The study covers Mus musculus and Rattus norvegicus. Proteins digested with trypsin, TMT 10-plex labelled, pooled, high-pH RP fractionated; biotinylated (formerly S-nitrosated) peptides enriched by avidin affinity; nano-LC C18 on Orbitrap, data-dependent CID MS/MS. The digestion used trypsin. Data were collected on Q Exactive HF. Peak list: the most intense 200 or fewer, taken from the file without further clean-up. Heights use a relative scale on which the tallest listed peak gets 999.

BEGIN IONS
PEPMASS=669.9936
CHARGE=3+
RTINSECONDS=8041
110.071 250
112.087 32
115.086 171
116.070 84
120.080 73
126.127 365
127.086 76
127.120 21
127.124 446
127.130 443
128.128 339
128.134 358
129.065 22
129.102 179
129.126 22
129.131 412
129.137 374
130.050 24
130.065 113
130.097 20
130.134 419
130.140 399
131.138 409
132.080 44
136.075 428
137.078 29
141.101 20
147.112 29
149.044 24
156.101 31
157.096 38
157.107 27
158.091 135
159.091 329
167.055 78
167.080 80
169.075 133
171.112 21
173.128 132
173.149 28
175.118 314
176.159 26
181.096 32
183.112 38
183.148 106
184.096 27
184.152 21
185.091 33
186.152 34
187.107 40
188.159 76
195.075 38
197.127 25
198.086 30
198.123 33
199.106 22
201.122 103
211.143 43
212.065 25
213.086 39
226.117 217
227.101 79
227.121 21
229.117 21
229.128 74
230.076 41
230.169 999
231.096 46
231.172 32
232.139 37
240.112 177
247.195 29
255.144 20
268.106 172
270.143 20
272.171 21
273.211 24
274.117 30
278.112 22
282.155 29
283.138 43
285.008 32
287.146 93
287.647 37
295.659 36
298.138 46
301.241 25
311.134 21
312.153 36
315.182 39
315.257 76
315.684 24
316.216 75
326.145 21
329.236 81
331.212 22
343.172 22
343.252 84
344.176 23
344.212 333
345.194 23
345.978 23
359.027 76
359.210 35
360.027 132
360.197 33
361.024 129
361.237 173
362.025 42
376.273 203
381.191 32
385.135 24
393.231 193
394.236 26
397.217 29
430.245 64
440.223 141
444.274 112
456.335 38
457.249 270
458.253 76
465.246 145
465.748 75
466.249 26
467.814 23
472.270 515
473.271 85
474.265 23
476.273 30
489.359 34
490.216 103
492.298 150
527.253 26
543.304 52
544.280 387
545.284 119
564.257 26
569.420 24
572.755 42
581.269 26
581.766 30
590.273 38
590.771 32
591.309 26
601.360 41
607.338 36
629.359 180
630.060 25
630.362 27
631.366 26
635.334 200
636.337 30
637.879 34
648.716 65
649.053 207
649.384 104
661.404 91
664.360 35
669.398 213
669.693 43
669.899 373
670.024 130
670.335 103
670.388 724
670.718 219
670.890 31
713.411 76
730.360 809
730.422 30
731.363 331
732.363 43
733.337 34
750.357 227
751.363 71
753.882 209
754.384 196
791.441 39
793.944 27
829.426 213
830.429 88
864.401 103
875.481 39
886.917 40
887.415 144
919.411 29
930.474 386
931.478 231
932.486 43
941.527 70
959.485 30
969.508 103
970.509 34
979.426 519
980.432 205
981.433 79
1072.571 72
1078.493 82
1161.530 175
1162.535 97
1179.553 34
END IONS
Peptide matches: {"(+229.16)-NQYDNDVTVWSPQGR": "99%"}
Modifications: a TMT 6/10/11-plex tag on the N-terminus; Molecular formula: C84[13C]4H131N24[15N]O29; Calculated mass: 2006.9649 Da; Precursor error: -3.0 ppm; Matched intensity: 59%; Backbone bonds with an ion: 14 of 14; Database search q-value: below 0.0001; Residues the ladder does not order: none
Annotation:
  112.09 immonium R-NH3
  126.13 tag reporter
  127.12 tag reporter
  127.12 tag reporter
  127.13 tag reporter
  128.13 tag reporter
  128.13 tag reporter
  129.13 tag reporter
  129.13 tag reporter
  129.14 tag reporter
  130.13 tag reporter
  130.14 tag reporter
  131.14 tag reporter
  136.08 immonium Y
  137.08 immonium Y 13C
  157.10 int(SP-CO)
  157.11 y1-H2O
  158.09 y1-NH3
  159.09 immonium W
  167.08 int(SP-H2O)
  173.13 int(VT-CO)
  175.12 y1
  183.11 int(VT-H2O)
  185.09 int(SP)
  198.12 int(PQ-CO)
  201.12 int(VT)
  226.12 int(PQ)
  227.12 int(PQ) 13C
  229.13 y4^2+
  230.08 int(DN)
  230.17 whole tag
  231.17 whole tag 13C
  232.14 y2
  274.12 int(WS)
  283.14 int(PQG)
  316.22 a1
  343.17 y3-NH3
  344.21 b1
  360.20 y3
  440.22 y4-NH3
  444.27 a2
  457.25 y4
  458.25 y4 13C
  472.27 b2
  473.27 b2 13C
  527.25 y5-NH3
  544.28 y5
  545.28 y5 13C
  607.34 a3
  635.33 b3
  636.34 b3 13C
  730.36 y6
  731.36 y6 13C
  732.36 y6 13C2
  733.34 b4-NH3
  750.36 b4
  751.36 b4 13C
  829.43 y7
  830.43 y7 13C
  864.40 b5
  930.47 y8
  931.48 y8 13C
  932.49 y8 13C2
  979.43 b6
  980.43 b6 13C
  981.43 b6 13C2
  1078.49 b7
  1161.53 b8-H2O
  1162.54 b8-H2O 13C